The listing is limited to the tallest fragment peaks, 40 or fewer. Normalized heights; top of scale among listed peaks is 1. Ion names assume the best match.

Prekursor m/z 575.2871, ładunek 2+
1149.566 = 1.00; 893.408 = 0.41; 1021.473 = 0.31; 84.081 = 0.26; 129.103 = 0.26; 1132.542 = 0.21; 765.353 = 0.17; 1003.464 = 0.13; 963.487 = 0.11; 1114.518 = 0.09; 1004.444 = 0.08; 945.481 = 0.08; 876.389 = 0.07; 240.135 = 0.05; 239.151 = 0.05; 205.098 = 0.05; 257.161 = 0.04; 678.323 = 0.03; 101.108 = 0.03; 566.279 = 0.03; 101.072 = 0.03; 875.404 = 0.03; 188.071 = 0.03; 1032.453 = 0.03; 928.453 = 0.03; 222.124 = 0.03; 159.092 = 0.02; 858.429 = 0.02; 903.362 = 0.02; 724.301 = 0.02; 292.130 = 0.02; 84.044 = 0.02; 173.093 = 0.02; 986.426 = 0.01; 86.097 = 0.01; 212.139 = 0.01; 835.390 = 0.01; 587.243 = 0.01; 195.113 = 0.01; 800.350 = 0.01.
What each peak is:
84.04: imm. E-18
84.08: imm. K-17
101.07: imm. Q
101.11: a1
159.09: imm. W
205.10: y1
239.15: b2-18
240.14: b2-17
257.16: b2
292.13: y2
566.28: parent-18^2+
678.32: y5
765.35: y6
875.40: y7-18
876.39: y7-17
893.41: y7
928.45: b8-17
945.48: b8
1003.46: y8-18
1004.44: y8-17
1021.47: y8
1149.57: parent
Peptide candidates: {"KQQSTRESW": "secure, 99%"}
Elemental formula: C48H76N16O17 | Intensity explained: 76% | Backbone bonds with an ion: 6 of 8 | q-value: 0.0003 | Protein match: ZZ-type zinc finger-containing protein 3 (ZZZ3, Q8IYH5) | Residues: 72-80 | Precursor neutral mass: 1148.560 Da | Residues whose order the peaks leave open: T5-E7

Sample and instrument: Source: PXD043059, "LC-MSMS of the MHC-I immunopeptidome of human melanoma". Source species: Homo sapiens. Protease: none. The measurements were made on orbitrap.